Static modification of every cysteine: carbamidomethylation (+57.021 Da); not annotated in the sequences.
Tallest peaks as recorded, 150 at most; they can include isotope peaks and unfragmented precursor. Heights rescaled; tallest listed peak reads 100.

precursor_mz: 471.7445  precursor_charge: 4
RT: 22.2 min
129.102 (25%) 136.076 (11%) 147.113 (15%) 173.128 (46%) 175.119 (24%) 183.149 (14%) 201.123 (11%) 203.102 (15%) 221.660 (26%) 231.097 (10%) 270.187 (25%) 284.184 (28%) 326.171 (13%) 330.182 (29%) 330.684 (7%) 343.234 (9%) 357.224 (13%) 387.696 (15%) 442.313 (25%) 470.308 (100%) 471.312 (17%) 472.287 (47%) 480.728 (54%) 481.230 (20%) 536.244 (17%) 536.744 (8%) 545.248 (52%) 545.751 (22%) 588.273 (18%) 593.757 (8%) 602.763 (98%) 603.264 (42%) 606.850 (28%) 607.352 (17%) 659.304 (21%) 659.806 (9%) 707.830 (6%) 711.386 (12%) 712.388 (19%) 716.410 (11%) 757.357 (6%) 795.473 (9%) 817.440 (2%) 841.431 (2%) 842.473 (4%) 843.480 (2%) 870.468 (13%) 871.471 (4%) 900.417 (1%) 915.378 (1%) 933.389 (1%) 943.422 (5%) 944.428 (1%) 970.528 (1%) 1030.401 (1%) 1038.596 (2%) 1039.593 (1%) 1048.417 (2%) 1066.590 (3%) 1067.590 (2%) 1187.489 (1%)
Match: LRSIPLDEGEDEAQRR (99%)
Mods: none
Calculated mass: 1882.9497 Da
Precursor error: -0.4 ppm
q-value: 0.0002
Protein: Cytoplasmic dynein 1 heavy chain 1 (DYNC1H1, Q14204)
Residues: 2382-2397
Measured neutral mass: 1882.949 Da
Order taken from the database: L1-S3, G9-E10, E12-R15
What each peak is:
y10^2 602.763
y8^2 480.728
y9^2 545.248
int SI-28 173.128
y10^2 isotope 603.264
y5^2 330.182
b5^2 284.184
y1 175.119
y9^2 isotope 545.751
y11^2 659.304
y8^2 isotope 481.230
y9-18^2 536.244
y6^2 387.696
b3 357.224
int PLD 326.171
int SI 201.123
y11^2 isotope 659.806
b7 795.473
y9-18^2 isotope 536.744
y10-18^2 593.757
y5^2 isotope 330.684
y6-17 757.357
y12^2 707.830
y8-17 943.422
y8-17 isotope 944.428
y10-17 1187.489

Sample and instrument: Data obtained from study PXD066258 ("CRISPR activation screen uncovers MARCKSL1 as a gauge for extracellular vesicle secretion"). This one is from Homo sapiens. The protease used was trypsin. Fragmentation | HCD.